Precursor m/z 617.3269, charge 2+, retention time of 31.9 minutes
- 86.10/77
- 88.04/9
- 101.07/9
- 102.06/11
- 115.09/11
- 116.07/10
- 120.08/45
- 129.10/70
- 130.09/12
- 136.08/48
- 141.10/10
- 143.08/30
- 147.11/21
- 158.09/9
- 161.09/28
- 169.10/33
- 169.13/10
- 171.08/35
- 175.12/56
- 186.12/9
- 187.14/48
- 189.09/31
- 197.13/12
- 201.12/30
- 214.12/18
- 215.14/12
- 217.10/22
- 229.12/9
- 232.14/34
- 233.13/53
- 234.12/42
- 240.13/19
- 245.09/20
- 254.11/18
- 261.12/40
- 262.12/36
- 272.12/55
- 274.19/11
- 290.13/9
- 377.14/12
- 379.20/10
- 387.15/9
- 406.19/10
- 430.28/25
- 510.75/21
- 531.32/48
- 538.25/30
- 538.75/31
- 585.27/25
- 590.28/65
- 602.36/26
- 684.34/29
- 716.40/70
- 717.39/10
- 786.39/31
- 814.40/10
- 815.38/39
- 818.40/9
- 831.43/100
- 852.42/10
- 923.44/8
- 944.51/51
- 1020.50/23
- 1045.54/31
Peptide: TSTLDNATGVVR - very high
Formula: C50H88N16O20; Monoisotopic mass: 1232.6361 Da; Precursor mass error: +2.6 ppm; Source protein: Acetyl-CoA carboxylase (PANT1444_LOCUS14219, A0A7S0EWT1); Protein positions: 43-54; Neutral mass: 1232.639 Da; Residues whose order the peaks leave open: T1-S2, G9-V10
Peak identities: Imm-L/I 86.10, Imm-D 88.04, y1-NH3 158.09, a2 161.09, b2-H2O 171.08, y1 175.12, b2 189.09, b3-H2O 272.12, y2 274.19, b3 290.13, y4 430.28, y5 531.32, y6 602.36, y7 716.40, y8-NH3 814.40, y8 831.43, y9 944.51, y10 1045.54

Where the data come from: Organism of origin: Phaeocystis antarctica. The digestion used trypsin. Instrument: Q Exactive.